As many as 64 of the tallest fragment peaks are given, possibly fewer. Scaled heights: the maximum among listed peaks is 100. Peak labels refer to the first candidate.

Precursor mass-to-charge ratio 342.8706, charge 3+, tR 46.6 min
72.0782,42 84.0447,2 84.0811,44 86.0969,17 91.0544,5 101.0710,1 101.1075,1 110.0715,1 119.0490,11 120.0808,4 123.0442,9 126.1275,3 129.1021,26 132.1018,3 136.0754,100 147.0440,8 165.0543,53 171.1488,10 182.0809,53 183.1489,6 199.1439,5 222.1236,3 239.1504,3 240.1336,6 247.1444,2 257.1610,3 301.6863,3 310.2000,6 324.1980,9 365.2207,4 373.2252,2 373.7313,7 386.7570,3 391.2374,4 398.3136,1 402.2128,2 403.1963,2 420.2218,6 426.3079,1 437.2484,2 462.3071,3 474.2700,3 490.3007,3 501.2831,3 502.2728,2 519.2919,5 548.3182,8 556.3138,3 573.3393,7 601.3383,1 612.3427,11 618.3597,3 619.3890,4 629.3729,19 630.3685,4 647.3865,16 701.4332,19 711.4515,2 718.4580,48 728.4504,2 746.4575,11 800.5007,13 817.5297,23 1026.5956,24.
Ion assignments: y1 +Y (182.0809) | b2 +KQ (257.1610) | b3 +Y (420.2218) | b4 +K (548.3182) | b5 +V (647.3865) | b5^2 (324.1980) | b6 +V (746.4575) | b6^2 (373.7313) | b2-H2O (239.1504) | b2-NH3 (240.1336) | b2-H2O^2 (120.0808) | b3-H2O (402.2128) | b3-NH3 (403.1963) | b5-H2O (629.3729) | b6-H2O (728.4504) | b6-NH3^2 (365.2207) | a1 (101.1075) | a5 (619.3890) | a6 (718.4580) | prec (1026.5956) | internal VV-CO (171.1488) | internal VV (199.1439) | internal KVVV (426.3079) | internal YKVV (490.3007) | internal QYKV (519.2919) | imm(Q-NH3) (84.0447) | imm(K-NH3) (84.0811) | imm(Q) (101.0710) | imm(Y) (136.0754)
Top hit: KQYKVVVY [firm, 99%]
Calculated monoisotopic mass: 1025.5910 Da
Precursor error: -1.0 ppm
Protein: Guanine nucleotide-binding protein G(i) subunit alpha-3 (GNAI3, P08754)
Position in protein: 67-74
Organism: Homo sapiens
Precursor neutral mass: 1025.590 Da

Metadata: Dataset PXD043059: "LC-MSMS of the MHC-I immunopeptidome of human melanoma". The biological source of the sample is Homo sapiens. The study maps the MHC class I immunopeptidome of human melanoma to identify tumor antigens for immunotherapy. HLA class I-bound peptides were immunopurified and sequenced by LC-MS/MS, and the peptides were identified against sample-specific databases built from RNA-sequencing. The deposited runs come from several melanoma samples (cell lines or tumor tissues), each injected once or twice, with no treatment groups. Sample details: extract: MHC class I immunoprecipitated peptides. These are peptides measured without any protease digest. Instrument: orbitrap.